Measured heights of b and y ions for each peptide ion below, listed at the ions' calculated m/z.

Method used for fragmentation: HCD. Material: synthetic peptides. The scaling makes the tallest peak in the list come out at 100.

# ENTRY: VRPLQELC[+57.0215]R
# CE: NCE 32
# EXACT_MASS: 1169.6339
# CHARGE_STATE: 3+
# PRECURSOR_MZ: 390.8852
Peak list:
175.1190, 50 y1
224.6205, 3 y3²⁺
233.6604, 2 b4²⁺
256.1768, 50 b2
297.6897, 8 b5²⁺
335.1496, 78 y2
353.2296, 12 b3
448.2337, 79 y3
466.3136, 84 b4
536.2900, 10 y8²⁺
577.2762, 100 y4
594.3722, 26 b5
705.3348, 11 y5
723.4148, 15 b6
818.4189, 2 y6
//

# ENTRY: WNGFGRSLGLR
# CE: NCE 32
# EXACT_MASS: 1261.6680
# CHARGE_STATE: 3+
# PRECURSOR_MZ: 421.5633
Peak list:
175.1190, 19 y1
288.2030, 2 y2
301.1295, 1 b2
345.2245, 10 y3
351.2245, 1 y6²⁺
379.7352, 18 y7²⁺
453.2694, 13 y8²⁺
458.3085, 4 y4
481.7802, 49 y9²⁺
538.8016, 100 y10²⁺
544.7855, 1 b10²⁺
545.3406, 13 y5
//

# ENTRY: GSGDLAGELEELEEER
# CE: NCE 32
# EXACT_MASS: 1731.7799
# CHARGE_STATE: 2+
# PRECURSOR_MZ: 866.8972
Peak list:
145.0608, 7 b2
175.1190, 10 y1
202.0822, 2 b3
304.1616, 12 y2
317.1092, 24 b4
430.1932, 9 b5
433.2041, 9 y3
501.2303, 7 b6
558.2518, 2 b7
562.2467, 10 y4
675.3308, 11 y5
687.2944, 3 b8
800.3785, 2 b9
804.3734, 17 y6
933.4160, 29 y7
1046.5000, 39 y8
1175.5426, 17 y9
1232.5641, 100 y10
1303.6012, 65 y11
1416.6853, 8 y12
1531.7123, 1 y13
//

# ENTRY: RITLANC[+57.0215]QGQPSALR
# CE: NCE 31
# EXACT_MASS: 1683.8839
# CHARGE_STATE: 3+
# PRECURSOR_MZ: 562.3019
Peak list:
175.1190, 7 y1
270.1924, 3 b2
272.1661, 17 y5²⁺
278.1843, 4 b5²⁺
288.2030, 2 y2
335.2057, 7 b6²⁺
359.2401, 3 y3
371.2401, 5 b3
415.2211, 12 b7²⁺
446.2722, 7 y4
479.2504, 1 b8²⁺
484.3242, 19 b4
507.7611, 8 b9²⁺
508.7507, 3 y9²⁺
543.3250, 100 y5
555.3613, 30 b5
669.4042, 30 b6
671.3835, 8 y6
728.4050, 34 y7
829.4349, 8 b7
856.4636, 7 y8
957.4935, 4 b8
1014.5150, 5 b9
1016.4942, 2 y9
1142.5735, 4 b10
//

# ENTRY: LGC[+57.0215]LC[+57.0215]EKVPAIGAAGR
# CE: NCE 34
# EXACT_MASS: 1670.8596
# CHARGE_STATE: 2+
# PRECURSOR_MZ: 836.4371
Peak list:
171.1128, 3 b2
175.1190, 6 y1
232.1404, 2 y2
303.1775, 2 y3
331.1435, 28 b3
431.2361, 11 y5
444.2275, 3 b4
544.3202, 3 y6
604.2582, 3 b5
614.8270, 2 y12²⁺
615.3573, 4 y7
671.3690, 2 y13²⁺
712.4100, 100 y8
733.3008, 4 b6
751.3843, 3 y14²⁺
779.8951, 4 y15²⁺
811.4785, 31 y9
861.3958, 5 b7
939.5734, 23 y10
960.4641, 13 b8
1068.6160, 17 y11
1128.5540, 1 b10
1228.6467, 23 y12
1341.7307, 6 y13
//

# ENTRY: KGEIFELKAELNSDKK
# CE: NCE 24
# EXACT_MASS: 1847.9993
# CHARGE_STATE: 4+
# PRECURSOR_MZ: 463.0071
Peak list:
138.1075, 92 y2²⁺
147.1128, 15 y1
239.1370, 23 y4²⁺
275.2078, 31 y2
296.1585, 15 y5²⁺
352.7005, 23 y6²⁺
382.5557, 100 y10³⁺
390.2347, 15 y3
428.2504, 69 b4
452.7404, 38 y8²⁺
458.2539, 15 b12³⁺
474.5927, 15 y12³⁺
477.2667, 69 y4
512.2874, 15 y13³⁺
516.7878, 31 y9²⁺
568.3052, 8 b15³⁺
573.3137, 92 b10²⁺
574.3087, 92 y15³⁺
575.3188, 23 b5
591.3097, 23 y5
629.8557, 38 b11²⁺
637.8512, 31 y11²⁺
704.3614, 31 b6
711.3854, 31 y12²⁺
767.9274, 15 y13²⁺
787.9067, 54 b14²⁺
817.4454, 15 b7
//

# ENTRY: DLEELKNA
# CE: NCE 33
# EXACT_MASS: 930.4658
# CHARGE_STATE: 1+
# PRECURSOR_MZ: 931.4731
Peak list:
204.0979, 7 y2
229.1183, 64 b2
332.1928, 48 y3
358.1609, 89 b3
445.2769, 16 y4
487.2035, 100 b4
574.3195, 3 y5
600.2875, 16 b5
816.4462, 3 y7
842.4254, 15 b7
//

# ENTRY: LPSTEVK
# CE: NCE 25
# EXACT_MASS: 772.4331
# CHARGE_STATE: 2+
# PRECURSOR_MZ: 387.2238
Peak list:
147.1128, 4 y1
211.1441, 4 b2
246.1812, 10 y2
330.6818, 100 y6²⁺
476.2715, 4 y4
528.2664, 2 b5
563.3035, 28 y5
660.3563, 54 y6
//

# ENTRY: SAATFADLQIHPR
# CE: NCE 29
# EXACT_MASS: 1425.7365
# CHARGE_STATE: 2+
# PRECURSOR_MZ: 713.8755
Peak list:
159.0764, 37 b2
175.1190, 9 y1
230.1135, 37 b3
272.1717, 100 y2
331.1612, 35 b4
382.2323, 1 y6²⁺
409.2306, 70 y3
439.7458, 3 y7²⁺
475.2643, 8 y8²⁺
478.2296, 9 b5
522.3147, 27 y4
548.7985, 23 y9²⁺
599.3224, 41 y10²⁺
634.8409, 38 y11²⁺
650.3733, 36 y5
664.2937, 9 b7
670.3595, 6 y12²⁺
763.4573, 38 y6
777.3777, 6 b8
878.4843, 58 y7
905.4363, 7 b9
949.5214, 87 y8
1018.5204, 6 b10
1096.5898, 58 y9
1155.5793, 16 b11
1197.6375, 23 y10
1268.6746, 7 y11
//

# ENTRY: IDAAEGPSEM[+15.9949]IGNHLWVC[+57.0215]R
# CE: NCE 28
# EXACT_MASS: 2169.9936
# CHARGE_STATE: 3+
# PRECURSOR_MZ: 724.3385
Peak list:
175.1190, 5 y1
229.1183, 50 b2
300.1554, 47 b3
335.1496, 11 y2
371.1925, 14 b4
434.2180, 11 y3
500.2351, 6 b5
521.2560, 3 y8²⁺
557.2566, 2 b6
577.7980, 3 y9²⁺
620.2973, 20 y4
651.3157, 8 y10²⁺
715.8370, 7 y11²⁺
733.3814, 9 y5
759.3530, 5 y12²⁺
807.8794, 51 y13²⁺
836.3901, 100 y14²⁺
869.3987, 10 b16²⁺
870.4403, 7 y6
900.9114, 40 y15²⁺
936.4300, 22 y16²⁺
971.9485, 23 y17²⁺
984.4832, 3 y7
1029.4620, 18 y18²⁺
1041.5046, 14 y8
1154.5887, 5 y9
1301.6241, 3 y10
//